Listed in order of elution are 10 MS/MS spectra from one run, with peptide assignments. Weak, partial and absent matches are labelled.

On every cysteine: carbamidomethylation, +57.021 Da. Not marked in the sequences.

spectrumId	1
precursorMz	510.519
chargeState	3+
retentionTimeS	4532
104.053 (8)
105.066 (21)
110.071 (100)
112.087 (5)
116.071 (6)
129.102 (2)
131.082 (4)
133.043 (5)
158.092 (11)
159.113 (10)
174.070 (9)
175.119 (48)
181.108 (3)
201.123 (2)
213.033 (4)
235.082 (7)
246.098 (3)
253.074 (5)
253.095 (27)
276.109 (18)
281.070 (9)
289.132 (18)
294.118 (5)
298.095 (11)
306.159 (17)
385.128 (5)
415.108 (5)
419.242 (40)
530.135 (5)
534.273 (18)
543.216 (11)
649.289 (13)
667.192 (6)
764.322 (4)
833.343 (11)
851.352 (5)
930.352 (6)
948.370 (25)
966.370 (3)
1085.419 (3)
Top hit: VSCHDS[+79.9663]DDDIMR
Est. probability: 0.80
Other contenders: VS[+79.9663]CHDSDDDIMR (0.15)
The doubt is over which residue is modified.
Annotated peaks for the first candidate: 104.053 is Imm-M | 110.071 is Imm-H | 112.087 is Imm-R-NH3 | 133.043 is Imm-C(cam) | 158.092 is y1-NH3 | 159.113 is a2 | 175.119 is y1 | 253.095 is internal HD | 289.132 is y2-NH3 | 298.095 is internal CH | 306.159 is y2 | 385.128 is internal SCH | 419.242 is y3 | 534.273 is y4 | 543.216 is y9-H3PO4(2+) | 764.322 is y6 | 833.343 is y7-H3PO4 | 948.370 is y8-H3PO4

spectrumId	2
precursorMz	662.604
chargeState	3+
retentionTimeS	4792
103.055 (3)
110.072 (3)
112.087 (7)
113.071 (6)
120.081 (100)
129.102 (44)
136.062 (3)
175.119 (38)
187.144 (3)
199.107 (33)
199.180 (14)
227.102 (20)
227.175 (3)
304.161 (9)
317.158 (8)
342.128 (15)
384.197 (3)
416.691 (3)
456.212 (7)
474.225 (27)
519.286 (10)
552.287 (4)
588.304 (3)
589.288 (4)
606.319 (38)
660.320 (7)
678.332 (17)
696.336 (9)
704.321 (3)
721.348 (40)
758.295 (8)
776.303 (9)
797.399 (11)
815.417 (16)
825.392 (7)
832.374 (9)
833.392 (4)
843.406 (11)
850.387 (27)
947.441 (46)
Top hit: AS[+79.9663]SRVSGS[+79.9663]FPEDSSKER
Est. probability: 0.40
Other contenders: AS[+79.9663]SRVS[+79.9663]GSFPEDSSKER (0.40); ASS[+79.9663]RVS[+79.9663]GSFPEDSSKER (0.05); ASS[+79.9663]RVSGS[+79.9663]FPEDSSKER (0.05)
The doubt is over which residue is modified.
Annotated peaks for the first candidate: 112.087 is Imm-R-NH3 | 120.081 is Imm-F | 175.119 is y1 | 199.107 is internal PE-CO | 227.102 is internal PE | 304.161 is y2 | 342.128 is internal PED | 384.197 is b4-H3PO4 | 416.691 is y7-H2O(2+) | 474.225 is y8(2+) | 519.286 is y4 | 588.304 is y5-H2O | 589.288 is y5-NH3 | 606.319 is y5 | 704.321 is y6-NH3 | 721.348 is y6 | 825.392 is y15-H3PO4(2+) | 832.374 is y7-H2O | 850.387 is y7 | 947.441 is y8

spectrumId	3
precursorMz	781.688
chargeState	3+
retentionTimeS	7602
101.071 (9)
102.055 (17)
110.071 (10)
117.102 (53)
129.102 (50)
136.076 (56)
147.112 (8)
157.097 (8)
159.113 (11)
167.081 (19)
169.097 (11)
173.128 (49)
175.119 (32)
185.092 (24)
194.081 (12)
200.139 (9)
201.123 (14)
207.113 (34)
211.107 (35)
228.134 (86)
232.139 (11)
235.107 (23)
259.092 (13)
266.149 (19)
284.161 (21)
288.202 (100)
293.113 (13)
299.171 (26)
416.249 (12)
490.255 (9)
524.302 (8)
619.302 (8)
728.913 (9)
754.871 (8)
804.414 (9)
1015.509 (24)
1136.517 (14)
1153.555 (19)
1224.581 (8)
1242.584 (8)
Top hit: VQAYEEPSVASS[+79.9663]PNGKESDLR
Est. probability: 0.70
Other contenders: VQAYEEPSVAS[+79.9663]SPNGKESDLR (0.15); something else (0.15)
The doubt is over which residue is modified.
Annotated peaks for the first candidate: 101.071 is Imm-Q | 102.055 is Imm-E | 136.076 is Imm-Y | 157.097 is internal PS-CO | 167.081 is internal PS-H2O | 175.119 is y1 | 185.092 is internal PS | 200.139 is a2 | 207.113 is internal AY-CO | 211.107 is b2-NH3 | 228.134 is b2 | 235.107 is internal AY | 259.092 is internal EE | 266.149 is internal PSV-H2O | 284.161 is internal PSV | 288.202 is y2 | 293.113 is internal YE | 299.171 is b3 | 490.255 is y4 | 619.302 is y5 | 804.414 is y7 | 1015.509 is y9

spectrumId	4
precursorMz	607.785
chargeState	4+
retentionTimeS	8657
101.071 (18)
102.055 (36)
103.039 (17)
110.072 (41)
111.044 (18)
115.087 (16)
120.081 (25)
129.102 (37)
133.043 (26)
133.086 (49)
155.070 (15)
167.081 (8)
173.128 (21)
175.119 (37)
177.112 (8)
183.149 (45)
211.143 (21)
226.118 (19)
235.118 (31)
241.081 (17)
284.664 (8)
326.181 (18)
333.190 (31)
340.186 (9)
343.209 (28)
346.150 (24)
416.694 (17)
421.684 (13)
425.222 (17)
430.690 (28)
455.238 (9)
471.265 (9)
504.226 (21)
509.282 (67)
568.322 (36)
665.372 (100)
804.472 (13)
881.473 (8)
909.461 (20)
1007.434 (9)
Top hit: RANT[+79.9663]LSHFPIECQEPPQPAR
Est. probability: 0.50
Other contenders: RANTLS[+79.9663]HFPIECQEPPQPAR (0.35)
The doubt is over which residue is modified.
Annotated peaks for the first candidate: 101.071 is Imm-Q | 102.055 is Imm-E | 110.072 is Imm-H | 120.081 is Imm-F | 133.043 is Imm-C(cam) | 175.119 is y1 | 183.149 is internal PI-CO | 211.143 is internal PI | 226.118 is internal PQ | 284.664 is y5(2+) | 326.181 is y3-NH3 | 333.190 is y6(2+) | 340.186 is internal PIE | 343.209 is y3 | 421.684 is b7-H2O(2+) | 425.222 is b4-H3PO4 | 430.690 is b7(2+) | 455.238 is b8-H3PO4(2+) | 471.265 is y4 | 504.226 is b8(2+) | 568.322 is y5 | 665.372 is y6 | 909.461 is b8-H3PO4 | 1007.434 is b8

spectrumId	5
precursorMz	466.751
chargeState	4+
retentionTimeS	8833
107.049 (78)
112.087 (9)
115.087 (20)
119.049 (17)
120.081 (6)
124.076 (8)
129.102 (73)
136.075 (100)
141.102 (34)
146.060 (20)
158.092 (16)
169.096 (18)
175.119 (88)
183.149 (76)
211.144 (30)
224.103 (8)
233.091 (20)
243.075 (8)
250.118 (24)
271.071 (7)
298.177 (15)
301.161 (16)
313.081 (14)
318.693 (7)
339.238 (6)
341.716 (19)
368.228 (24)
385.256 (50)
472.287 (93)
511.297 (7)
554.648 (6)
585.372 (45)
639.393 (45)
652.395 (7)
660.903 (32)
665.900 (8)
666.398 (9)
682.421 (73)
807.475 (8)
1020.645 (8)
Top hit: NYS[+79.9663]VGSRPLKPLSPLR
Est. probability: 0.70
Other contenders: NY[+79.9663]SVGSRPLKPLSPLR (0.20)
The doubt is over which residue is modified.
Annotated peaks for the first candidate: 112.087 is Imm-R-NH3 | 136.075 is Imm-Y | 158.092 is y1-NH3 | 175.119 is y1 | 183.149 is internal PL-CO | 211.144 is internal PL | 250.118 is a2 | 298.177 is internal PLS | 301.161 is internal GSR | 339.238 is internal PLK | 341.716 is y6(2+) | 368.228 is y3-NH3 | 385.256 is y3 | 472.287 is y4 | 585.372 is y5 | 652.395 is y12-NH3(2+) | 660.903 is y12(2+) | 682.421 is y6 | 1020.645 is y9

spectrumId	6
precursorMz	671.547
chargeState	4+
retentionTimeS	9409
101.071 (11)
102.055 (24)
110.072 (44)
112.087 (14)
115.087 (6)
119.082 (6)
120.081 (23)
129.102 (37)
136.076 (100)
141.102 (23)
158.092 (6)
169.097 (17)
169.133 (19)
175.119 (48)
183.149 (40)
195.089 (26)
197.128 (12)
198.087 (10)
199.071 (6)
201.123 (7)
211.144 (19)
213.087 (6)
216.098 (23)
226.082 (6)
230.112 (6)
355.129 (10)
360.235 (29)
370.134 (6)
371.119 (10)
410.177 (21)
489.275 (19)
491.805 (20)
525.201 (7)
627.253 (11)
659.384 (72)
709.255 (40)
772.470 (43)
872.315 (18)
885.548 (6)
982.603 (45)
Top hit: HGSGADS[+79.9663]DYENTQSGDPLLGLEGKR
Est. probability: 0.85
Other contenders: HGSGADSDYENTQS[+79.9663]GDPLLGLEGKR (0.10)
The doubt is over which residue is modified.
Annotated peaks for the first candidate: 101.071 is Imm-Q | 102.055 is Imm-E | 110.072 is Imm-H | 112.087 is Imm-R-NH3 | 136.076 is Imm-Y | 158.092 is y1-NH3 | 175.119 is y1 | 183.149 is internal PL-CO | 195.089 is b2 | 198.087 is internal NT-H2O | 211.144 is internal PL | 213.087 is internal DP | 216.098 is internal NT | 230.112 is internal TQ | 355.129 is b8-H3PO4(2+) | 360.235 is y3 | 410.177 is b5 | 489.275 is y4 | 491.805 is y9(2+) | 525.201 is b6 | 659.384 is y6 | 709.255 is b8-H3PO4 | 772.470 is y7 | 872.315 is b9-H3PO4 | 885.548 is y8 | 982.603 is y9

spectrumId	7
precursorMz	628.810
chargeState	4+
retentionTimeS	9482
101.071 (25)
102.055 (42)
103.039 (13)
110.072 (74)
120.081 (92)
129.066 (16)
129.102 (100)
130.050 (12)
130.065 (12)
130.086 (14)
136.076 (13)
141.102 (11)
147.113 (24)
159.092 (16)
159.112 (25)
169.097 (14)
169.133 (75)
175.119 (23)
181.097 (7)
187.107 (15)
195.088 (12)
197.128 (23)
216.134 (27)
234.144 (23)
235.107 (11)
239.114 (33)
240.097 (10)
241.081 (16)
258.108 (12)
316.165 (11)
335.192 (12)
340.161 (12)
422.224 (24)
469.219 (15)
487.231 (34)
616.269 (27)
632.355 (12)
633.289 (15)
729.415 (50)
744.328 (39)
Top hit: HTTFEQPVFSVSKQS[+79.9663]PPISTSK
Est. probability: 0.80
Other contenders: HTTFEQPVFS[+79.9663]VSKQSPPISTSK (0.10); HTTFEQPVFSVS[+79.9663]KQSPPISTSK (0.10)
The doubt is over which residue is modified.
Annotated peaks for the first candidate: 101.071 is Imm-Q | 102.055 is Imm-E | 110.072 is Imm-H | 120.081 is Imm-F | 129.102 is y1-H2O | 130.086 is y1-NH3 | 147.113 is y1 | 159.092 is y3-H2O(2+) | 159.112 is internal SV-CO | 169.097 is internal SV-H2O | 169.133 is internal PV-CO | 187.107 is internal SV | 197.128 is internal PV | 216.134 is y2-H2O | 234.144 is y2 | 235.107 is internal FS | 239.114 is b2 | 240.097 is internal EQ-H2O | 258.108 is internal EQ | 335.192 is y3 | 340.161 is b3 | 422.224 is y4 | 469.219 is b4-H2O | 487.231 is b4 | 616.269 is b5 | 632.355 is y6 | 729.415 is y7 | 744.328 is b6

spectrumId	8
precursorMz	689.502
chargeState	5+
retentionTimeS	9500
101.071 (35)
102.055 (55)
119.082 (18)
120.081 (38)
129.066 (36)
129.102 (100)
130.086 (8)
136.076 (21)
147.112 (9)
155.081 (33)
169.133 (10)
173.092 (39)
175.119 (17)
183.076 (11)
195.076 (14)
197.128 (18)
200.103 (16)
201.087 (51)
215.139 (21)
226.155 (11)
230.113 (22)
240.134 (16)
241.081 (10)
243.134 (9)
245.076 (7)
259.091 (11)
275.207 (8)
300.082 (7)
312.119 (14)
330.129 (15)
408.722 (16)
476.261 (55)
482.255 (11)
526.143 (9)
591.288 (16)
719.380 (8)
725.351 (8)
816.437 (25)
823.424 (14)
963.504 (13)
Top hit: GAAEEAELEDS[+79.9663]DDEEKPVKQDDFPKDFGPR
Est. probability: 0.90
Other contenders: none
Annotated peaks: 101.071 is a2 | 102.055 is Imm-E | 120.081 is Imm-F | 129.066 is b2 | 175.119 is y1 | 200.103 is b3 | 312.119 is internal AEE-H2O | 330.129 is internal AEE | 408.722 is y7(2+) | 476.261 is y4 | 482.255 is y8(2+) | 591.288 is y5 | 719.380 is y6 | 816.437 is y7 | 823.424 is y14(2+) | 963.504 is y8

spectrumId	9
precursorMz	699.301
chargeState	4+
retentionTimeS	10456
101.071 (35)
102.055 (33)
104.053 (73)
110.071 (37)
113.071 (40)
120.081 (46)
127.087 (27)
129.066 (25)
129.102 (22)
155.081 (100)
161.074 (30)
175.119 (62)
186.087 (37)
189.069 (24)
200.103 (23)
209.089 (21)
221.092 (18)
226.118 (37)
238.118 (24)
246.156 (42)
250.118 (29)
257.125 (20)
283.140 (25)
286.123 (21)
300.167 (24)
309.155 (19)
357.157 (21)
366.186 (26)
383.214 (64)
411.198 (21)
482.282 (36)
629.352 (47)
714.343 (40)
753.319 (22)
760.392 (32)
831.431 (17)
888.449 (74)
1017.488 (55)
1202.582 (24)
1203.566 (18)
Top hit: AES[+79.9663]PTPGMAQGMEPGAGQEGAMFVHAR
Est. probability: 0.50
Other contenders: AESPT[+79.9663]PGMAQGMEPGAGQEGAMFVHAR (0.40)
The doubt is over which residue is modified.
Annotated peaks for the first candidate: 101.071 is Imm-Q | 102.055 is Imm-E | 104.053 is Imm-M | 110.071 is Imm-H | 120.081 is Imm-F | 127.087 is internal PG-CO | 129.066 is internal GA | 155.081 is internal PG | 161.074 is internal GM-CO | 175.119 is y1 | 186.087 is internal QG | 189.069 is internal GM | 200.103 is internal AQ | 226.118 is internal PGA | 246.156 is y2 | 257.125 is internal AQG | 283.140 is internal PGAG | 286.123 is internal PGM | 357.157 is internal PGMA | 366.186 is y3-NH3 | 383.214 is y3 | 411.198 is internal PGAGQ | 482.282 is y4 | 629.352 is y5 | 714.343 is y14(2+) | 753.319 is b8-H3PO4 | 760.392 is y6 | 831.431 is y7 | 888.449 is y8 | 1017.488 is y9 | 1202.582 is y11

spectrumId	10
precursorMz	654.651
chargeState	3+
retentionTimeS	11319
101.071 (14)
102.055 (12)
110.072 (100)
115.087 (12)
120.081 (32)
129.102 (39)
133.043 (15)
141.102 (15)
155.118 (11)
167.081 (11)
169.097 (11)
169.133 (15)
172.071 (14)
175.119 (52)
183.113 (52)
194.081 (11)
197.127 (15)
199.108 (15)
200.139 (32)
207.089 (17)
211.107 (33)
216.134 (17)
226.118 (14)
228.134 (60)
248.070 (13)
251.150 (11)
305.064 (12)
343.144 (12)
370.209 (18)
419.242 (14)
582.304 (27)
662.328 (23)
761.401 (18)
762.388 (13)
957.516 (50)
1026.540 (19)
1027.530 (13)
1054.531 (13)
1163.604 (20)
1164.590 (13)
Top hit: LNLSCIHS[+79.9663]PVVNELMR
Est. probability: 0.99
Other contenders: none
Annotated peaks: 102.055 is Imm-E | 110.072 is Imm-H | 133.043 is Imm-C(cam) | 169.133 is internal PV-CO | 175.119 is y1 | 197.127 is internal PV | 200.139 is a2 | 211.107 is b2-NH3 | 228.134 is b2 | 248.070 is internal SC | 251.150 is internal IH | 305.064 is internal HS[+79.9663] | 419.242 is y3 | 582.304 is y10-H3PO4(2+) | 662.328 is y5 | 761.401 is y6 | 957.516 is y8 | 1026.540 is y9-H3PO4 | 1163.604 is y10-H3PO4

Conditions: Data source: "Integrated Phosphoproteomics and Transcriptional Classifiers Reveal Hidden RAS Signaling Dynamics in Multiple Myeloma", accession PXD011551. Organism of origin: Homo sapiens. Recorded for this sample: health: multiple myeloma; strain: MM.1S; extract: phosphopeptide enrichment (Fe3+-IMAC). The protease here was trypsin. Mass spectrometer Q Exactive Plus, fragmentation HCD.